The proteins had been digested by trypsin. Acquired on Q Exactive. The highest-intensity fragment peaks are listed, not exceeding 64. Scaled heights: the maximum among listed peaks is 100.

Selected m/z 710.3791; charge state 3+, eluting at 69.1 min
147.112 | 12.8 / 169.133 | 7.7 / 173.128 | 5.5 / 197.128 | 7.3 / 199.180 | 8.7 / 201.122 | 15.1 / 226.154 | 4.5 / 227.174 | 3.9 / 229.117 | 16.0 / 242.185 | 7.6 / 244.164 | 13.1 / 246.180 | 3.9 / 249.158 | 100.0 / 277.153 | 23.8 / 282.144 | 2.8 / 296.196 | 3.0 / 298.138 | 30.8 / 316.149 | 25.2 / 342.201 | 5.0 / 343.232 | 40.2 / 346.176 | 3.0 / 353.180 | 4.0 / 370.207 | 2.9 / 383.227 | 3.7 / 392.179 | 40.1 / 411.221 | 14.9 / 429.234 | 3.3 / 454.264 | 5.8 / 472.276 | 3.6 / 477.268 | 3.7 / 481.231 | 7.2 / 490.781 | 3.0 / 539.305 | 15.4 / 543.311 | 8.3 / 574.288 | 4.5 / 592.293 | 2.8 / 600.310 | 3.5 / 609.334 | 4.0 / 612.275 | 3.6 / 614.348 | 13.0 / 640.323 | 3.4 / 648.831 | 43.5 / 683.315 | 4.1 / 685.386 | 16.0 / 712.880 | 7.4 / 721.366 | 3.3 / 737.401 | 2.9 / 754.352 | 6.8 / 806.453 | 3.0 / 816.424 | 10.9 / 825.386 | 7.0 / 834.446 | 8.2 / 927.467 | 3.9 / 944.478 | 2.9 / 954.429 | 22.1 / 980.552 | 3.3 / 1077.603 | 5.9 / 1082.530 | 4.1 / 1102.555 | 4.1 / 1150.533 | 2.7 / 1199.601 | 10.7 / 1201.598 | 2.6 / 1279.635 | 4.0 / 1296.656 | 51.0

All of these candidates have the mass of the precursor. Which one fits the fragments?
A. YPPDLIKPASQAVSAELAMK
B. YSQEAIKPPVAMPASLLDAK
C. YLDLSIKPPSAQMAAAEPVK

It's C: YLDLSIKPPSAQMAAAEPVK. For the b and y ions, the match counts are 2 for A, 1 for B and 18 for C.

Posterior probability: 99%
Peak annotations:
147.112: y1
169.133: internal PV-CO
173.128: internal LS-CO
197.128: internal PV
201.122: internal LS
226.154: internal KP
229.117: internal LD
242.185: internal IK
246.180: y2
249.158: a2
277.153: b2
282.144: internal PPS
298.138: internal AEP
316.149: internal DLS
342.201: internal LDL
343.232: y3
353.180: internal PPSA
392.179: b3
429.234: internal LDLS
454.264: y4-H2O
472.276: y4
543.311: y5
574.288: b5-H2O
592.293: b5
600.310: y12²⁺
612.275: internal PPSAQM
614.348: y6
640.323: y13-NH3²⁺
648.831: y13²⁺
685.386: y7
712.880: y14²⁺
816.424: y8
944.478: y9
1102.555: y11
1199.601: y12
1279.635: y13-NH3
1296.656: y13